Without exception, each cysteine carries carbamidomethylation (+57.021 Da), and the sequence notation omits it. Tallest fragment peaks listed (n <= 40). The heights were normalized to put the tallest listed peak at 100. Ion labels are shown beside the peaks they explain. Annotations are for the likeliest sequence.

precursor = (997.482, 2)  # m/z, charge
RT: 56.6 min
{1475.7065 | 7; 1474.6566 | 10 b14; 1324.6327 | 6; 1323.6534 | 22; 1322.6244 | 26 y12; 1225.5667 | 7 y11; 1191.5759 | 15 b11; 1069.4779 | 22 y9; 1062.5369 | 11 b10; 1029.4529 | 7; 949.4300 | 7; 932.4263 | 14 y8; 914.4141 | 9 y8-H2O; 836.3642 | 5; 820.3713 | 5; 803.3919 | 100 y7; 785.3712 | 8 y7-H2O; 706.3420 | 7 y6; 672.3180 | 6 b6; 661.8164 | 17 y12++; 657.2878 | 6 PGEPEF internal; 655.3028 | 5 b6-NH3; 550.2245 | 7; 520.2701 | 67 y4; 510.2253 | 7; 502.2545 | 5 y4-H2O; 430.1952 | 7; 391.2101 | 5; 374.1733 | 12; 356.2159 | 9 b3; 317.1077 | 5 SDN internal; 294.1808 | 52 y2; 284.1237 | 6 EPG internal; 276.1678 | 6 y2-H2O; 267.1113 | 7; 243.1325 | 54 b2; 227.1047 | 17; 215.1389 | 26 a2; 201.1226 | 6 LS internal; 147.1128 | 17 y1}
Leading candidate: IELSDNPGVHEPGEPEFK
Reliability: 0.99
Not ruled out: none close
Modifications: none
Chemical formula: C88H132N22O31
Calculated monoisotopic mass: 1992.9429 Da
Bonds covered: 11 of 17
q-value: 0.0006
Protein match: Carboxypeptidase E (CPE, P16870)
Location: 91-108
Precursor neutral mass: 1992.949 Da
Peptide ends: one end was not made by the enzyme
Residues the ladder does not order: I1-E2, S4-N6, G8-V9, G13-E14, P15-E16

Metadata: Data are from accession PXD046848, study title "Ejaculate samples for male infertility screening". organism=Homo sapiens. Sample conditions: material: spermatozoa; clinical group: healthy normozoospermic fertile. The proteins had been digested by trypsin. The instrument used was Q Exactive HF.